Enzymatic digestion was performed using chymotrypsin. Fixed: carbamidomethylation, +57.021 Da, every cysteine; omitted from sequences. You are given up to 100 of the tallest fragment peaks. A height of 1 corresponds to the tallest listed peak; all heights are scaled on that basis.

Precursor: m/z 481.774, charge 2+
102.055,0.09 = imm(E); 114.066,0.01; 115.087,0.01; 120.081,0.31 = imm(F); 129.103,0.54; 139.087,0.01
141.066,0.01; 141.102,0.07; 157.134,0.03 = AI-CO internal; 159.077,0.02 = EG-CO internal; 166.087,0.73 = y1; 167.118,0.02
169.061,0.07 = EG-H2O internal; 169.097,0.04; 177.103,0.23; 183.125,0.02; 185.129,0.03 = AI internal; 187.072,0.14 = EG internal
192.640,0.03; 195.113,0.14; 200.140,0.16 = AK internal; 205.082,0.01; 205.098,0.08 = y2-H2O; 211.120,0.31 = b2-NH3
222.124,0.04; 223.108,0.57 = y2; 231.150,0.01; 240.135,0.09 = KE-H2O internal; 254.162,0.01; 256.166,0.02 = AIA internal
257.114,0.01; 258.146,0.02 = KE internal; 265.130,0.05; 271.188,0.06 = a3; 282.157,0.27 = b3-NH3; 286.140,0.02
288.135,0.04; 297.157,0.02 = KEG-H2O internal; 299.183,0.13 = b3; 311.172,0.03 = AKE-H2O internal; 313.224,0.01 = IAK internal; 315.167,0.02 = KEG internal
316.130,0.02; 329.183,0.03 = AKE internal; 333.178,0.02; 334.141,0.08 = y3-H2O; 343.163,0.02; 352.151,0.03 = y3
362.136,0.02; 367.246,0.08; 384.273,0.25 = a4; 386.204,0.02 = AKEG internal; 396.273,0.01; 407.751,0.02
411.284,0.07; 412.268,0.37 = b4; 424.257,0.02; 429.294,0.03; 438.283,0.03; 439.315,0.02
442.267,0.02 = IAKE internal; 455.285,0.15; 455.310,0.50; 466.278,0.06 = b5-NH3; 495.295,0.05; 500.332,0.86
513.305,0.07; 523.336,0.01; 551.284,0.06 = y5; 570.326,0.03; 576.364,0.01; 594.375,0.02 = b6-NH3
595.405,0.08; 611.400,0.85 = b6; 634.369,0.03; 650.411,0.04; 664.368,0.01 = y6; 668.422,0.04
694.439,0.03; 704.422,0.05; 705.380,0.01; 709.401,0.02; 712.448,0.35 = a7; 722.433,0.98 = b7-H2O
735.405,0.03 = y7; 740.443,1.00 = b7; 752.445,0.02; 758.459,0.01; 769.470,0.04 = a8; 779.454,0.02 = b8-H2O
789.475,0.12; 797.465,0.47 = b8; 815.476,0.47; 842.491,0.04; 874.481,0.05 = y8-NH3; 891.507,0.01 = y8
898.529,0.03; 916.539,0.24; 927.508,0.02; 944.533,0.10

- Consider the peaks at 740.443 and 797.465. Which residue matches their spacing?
  Delta = 57.022; match: glycine (G) (residue mass 57.021).

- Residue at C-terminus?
  Phenylalanine, written F.

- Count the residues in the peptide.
  A total of 9 residues.

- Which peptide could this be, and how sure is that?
  ARAIAKEGF (confidence 0.99)

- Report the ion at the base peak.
  The peak at m/z 740.443 is assigned to b7, which represents the first 7 residues (ARAIAKE), charge 1+.

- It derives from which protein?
  Chaperonin homolog Hsp-60, mitochondrial (hsp-60, P50140), residues 111 to 119.